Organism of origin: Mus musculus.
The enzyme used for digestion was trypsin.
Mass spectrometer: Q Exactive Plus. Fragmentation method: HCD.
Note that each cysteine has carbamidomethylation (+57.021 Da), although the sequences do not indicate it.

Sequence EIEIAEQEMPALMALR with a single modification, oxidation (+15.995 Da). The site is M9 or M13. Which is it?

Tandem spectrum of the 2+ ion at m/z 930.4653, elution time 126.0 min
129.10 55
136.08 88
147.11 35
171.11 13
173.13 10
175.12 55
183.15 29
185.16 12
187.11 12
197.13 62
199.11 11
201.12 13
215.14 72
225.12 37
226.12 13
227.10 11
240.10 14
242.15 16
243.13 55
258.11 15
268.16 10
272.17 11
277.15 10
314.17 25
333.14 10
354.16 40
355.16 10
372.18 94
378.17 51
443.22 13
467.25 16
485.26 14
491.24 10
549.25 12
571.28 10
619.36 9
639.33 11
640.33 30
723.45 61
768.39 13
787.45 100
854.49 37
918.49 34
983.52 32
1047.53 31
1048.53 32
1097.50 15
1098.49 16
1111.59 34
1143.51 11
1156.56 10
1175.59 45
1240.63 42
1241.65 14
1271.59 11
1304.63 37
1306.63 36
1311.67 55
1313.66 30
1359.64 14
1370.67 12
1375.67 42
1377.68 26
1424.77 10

The modification resides on M13; written in full, EIEIAEQEMPALM(ox)ALR. There is a fit between y5 at 619.36 and y7 at 787.45 and M13, and none between y5 at 619.36 and y7 at 787.45 and M9.

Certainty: confident, 99%
Assigned peaks:
* 175.12 = y1
* 215.14 = a2
* 225.12 = b2-H2O
* 243.13 = b2
* 314.17 = int. EIA
* 354.16 = b3-H2O
* 372.18 = b3
* 443.22 = int. EIAE
* 467.25 = b4-H2O
* 485.26 = b4
* 619.36 = y5
* 723.45 = y7-CH4SO
* 787.45 = y7
* 854.49 = y8-CH4SO
* 918.49 = y8
* 983.52 = y9-CH4SO
* 1047.53 = y9
* 1048.53 = y9 isotope
* 1111.59 = y10-CH4SO
* 1175.59 = y10
* 1240.63 = y11-CH4SO
* 1304.63 = y11
* 1311.67 = y12-CH4SO
* 1375.67 = y12